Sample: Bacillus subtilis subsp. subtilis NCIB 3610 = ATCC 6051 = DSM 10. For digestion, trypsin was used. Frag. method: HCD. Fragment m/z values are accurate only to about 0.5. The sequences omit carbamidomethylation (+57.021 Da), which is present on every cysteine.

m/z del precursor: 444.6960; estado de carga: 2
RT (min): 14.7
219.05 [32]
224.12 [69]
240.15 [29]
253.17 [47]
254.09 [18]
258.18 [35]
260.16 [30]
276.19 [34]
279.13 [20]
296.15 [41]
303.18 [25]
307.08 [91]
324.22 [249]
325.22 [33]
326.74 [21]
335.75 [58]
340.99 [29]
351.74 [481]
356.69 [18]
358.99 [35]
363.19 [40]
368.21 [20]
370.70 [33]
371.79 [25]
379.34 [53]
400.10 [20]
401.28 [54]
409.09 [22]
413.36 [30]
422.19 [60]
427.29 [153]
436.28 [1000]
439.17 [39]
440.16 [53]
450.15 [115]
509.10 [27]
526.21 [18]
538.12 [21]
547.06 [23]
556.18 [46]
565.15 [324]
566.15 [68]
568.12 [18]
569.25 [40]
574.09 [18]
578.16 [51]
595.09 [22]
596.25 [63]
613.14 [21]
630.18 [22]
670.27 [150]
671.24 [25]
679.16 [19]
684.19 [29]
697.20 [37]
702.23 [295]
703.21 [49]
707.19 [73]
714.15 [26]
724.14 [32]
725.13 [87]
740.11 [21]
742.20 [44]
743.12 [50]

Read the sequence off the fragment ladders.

Precursor at m/z 444.6960 and 2+, hence neutral mass 887.377 Da.

y ladder, read from the C-terminal end, beginning with water plus a proton (19.018):
y2 276.19: +257.17 = perhaps A + W, or C(+57.02) + P, or E + K/Q, or R + T (order unknown)
y3 363.19: +87.00 = S
y4 450.15: +86.96 = S
y5 565.15: +115.00 = D
y6 702.23: +137.08 = H
Step from the last y ion to MH+: 186.15 = W

The b series is read from the N-terminus and starts from a proton (1.007):
b2 324.22: +323.21 = perhaps C(+57.02) + Y, or H + W (order unknown)
b3 439.17: +114.95 = D
b4 526.21: +87.04 = S
b5 613.14: +86.93 = S
b6 742.20: +129.06 = E
Gap from the last b ion to MH+ - H2O: 128.17 = K/Q

The assignment is WHDSSEK, and calculation gives its mass as 887.377 Da. The masses do not tell K from Q, so that choice is not read from the ladders.

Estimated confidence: very high, 99%
Assigned peaks: 276.19 y2+ | 296.15 a2+ | 307.08 b5++ or b2-NH3+ | 324.22 b2+ | 351.74 y6++ | 363.19 y3+ | 439.17 b3+ | 450.15 y4+ | 526.21 b4+ | 565.15 y5+ | 566.15 y5+ isotope | 613.14 b5+ | 684.19 y6-H2O+ | 702.23 y6+ | 703.21 y6+ isotope | 742.20 b6+